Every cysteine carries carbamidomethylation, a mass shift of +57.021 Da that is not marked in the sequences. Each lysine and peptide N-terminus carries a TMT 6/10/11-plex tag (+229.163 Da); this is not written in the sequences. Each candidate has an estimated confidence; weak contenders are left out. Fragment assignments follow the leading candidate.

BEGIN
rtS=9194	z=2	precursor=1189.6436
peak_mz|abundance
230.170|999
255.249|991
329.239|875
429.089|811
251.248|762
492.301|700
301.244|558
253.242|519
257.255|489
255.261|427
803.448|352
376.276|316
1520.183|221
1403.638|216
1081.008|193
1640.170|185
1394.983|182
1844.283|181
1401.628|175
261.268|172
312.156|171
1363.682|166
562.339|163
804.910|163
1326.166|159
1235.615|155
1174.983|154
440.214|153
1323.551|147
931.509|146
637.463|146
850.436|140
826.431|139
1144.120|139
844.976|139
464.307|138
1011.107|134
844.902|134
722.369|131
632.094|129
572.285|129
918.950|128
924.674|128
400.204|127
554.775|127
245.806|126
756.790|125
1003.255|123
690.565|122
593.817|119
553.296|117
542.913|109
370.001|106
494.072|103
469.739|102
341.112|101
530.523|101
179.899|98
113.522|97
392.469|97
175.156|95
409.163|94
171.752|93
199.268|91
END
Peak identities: 376.276 -> y_1 +K, 562.339 -> y_3 +GE, 722.369 -> y_4 +C, 850.436 -> y_5 +Q, 1235.615 -> y_9, 329.239 -> b_1 +V, 492.301 -> b_2 +Y, 803.448 -> b_5 +PVD, 931.509 -> b_6 +Q, 301.244 -> a_1, 464.307 -> a_2, 312.156 -> internal PVD, 440.214 -> internal PVDQ, 553.296 -> internal PVDQL, 230.170 -> cleaved tag
Best match: VYPVDQLVSQAVQCGEK
Est. probability: 0.99
Also possible: none
Calculated mass: 2377.2717 Da
Precursor mass error: +0.4 ppm
Matched intensity: 34%
Backbone bonds with an ion: 9 of 16
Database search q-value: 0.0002
Precursor neutral mass: 2377.273 Da
Stretches of unproven order: P3-D5, L7-V8, S9-V12, G15-E16

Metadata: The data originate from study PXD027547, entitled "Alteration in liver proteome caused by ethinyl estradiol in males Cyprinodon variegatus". Origin (species): Cyprinodon variegatus. The study asks how the synthetic estrogen ethinyl estradiol changes the liver proteome of adult male sheepshead minnow. Fish were exposed to 100 ng/L ethinyl estradiol or a DMSO solvent control for 7 days. Five pools per treatment, each of three fish, were labelled in one TMT10-plex set and split into 8 fractions. Experimental condition: run type: fraction series; material: liver; sex: male; TMT mix: 5 ethinyl estradiol 100 ng/L pools and 5 solvent control (DMSO) pools; time: 7 days exposure. Digestion of the proteins employed trypsin. The measurements were made on LTQ Orbitrap Elite.